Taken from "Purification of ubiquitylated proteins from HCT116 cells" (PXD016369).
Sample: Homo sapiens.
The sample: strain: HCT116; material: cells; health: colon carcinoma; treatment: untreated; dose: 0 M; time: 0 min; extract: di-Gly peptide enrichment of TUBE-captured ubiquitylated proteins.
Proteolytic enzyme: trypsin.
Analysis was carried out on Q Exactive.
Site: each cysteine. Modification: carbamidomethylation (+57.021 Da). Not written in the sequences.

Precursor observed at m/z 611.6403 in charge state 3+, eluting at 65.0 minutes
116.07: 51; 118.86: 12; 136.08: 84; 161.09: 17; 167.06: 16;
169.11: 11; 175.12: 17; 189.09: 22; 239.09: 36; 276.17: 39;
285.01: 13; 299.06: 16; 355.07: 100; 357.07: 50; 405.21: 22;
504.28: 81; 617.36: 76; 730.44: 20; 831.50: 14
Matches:
- STYSK[GG]M[Oxidation]SSTLLVETR 0.99
PTMs: a diglycine remnant of ubiquitin on K5 and oxidation on M6; Molecular formula: C76H129N21O29S; Monoisotopic mass: 1831.8986 Da; Precursor error: +0.3 ppm; Intensity explained: 56%; Backbone bonds with an ion: 8 of 14; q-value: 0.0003; Protein match: Isoform 2 of Nardilysin (NRDC, O43847-2); Taxon: Homo sapiens; Neutral mass: 1831.899 Da
Explained peaks: [(175.12, "y1"), (276.17, "y2"), (405.21, "y3"), (504.28, "y4"), (617.36, "y5"), (730.44, "y6"), (831.50, "y7"), (189.09, "b2"), (161.09, "a2"), (136.08, "imm(Y)")]